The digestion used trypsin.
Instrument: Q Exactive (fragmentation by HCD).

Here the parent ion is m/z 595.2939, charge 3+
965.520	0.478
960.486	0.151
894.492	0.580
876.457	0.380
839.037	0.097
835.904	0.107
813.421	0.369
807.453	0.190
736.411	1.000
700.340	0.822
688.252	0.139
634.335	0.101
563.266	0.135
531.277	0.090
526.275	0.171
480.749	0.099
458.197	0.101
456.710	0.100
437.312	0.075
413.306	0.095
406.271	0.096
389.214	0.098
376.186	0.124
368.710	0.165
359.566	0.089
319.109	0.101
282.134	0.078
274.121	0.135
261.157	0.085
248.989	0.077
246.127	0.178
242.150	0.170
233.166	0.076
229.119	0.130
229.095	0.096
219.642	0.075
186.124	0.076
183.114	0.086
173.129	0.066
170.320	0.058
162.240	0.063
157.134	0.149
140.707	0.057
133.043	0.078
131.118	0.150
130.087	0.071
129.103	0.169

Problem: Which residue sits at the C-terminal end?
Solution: Lysine, K.

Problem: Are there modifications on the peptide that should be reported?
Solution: Yes. To be listed: carbamidomethylation on C2 and carbamidomethylation on C7.

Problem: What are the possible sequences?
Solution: IC(cam)GTGGC(cam)LASAPLHQNK
Estimated confidence: almost certain, 99%
Not ruled out: nothing close

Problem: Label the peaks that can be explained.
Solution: 129.103 [y1-H2O]; 130.087 [y1-NH3]; 133.043 [C(cam) immonium]; 246.127 [a2]; 261.157 [y2]; 274.121 [b2]; 319.109 [internal C(cam)GT]; 368.710 [y6++]; 389.214 [y3]; 526.275 [y4]; 688.252 [b7-H2O]; 736.411 [y6]; 807.453 [y7]; 835.904 [y16++]; 876.457 [y8-H2O]; 894.492 [y8]; 965.520 [y9]

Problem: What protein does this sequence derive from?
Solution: SPRY domain-containing protein 7 (Spryd7, Q3TFQ1), residues 48 to 64.

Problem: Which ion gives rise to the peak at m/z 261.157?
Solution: The ion y2 accounts for m/z 261.157: the last 2 residues (NK), charge 1+.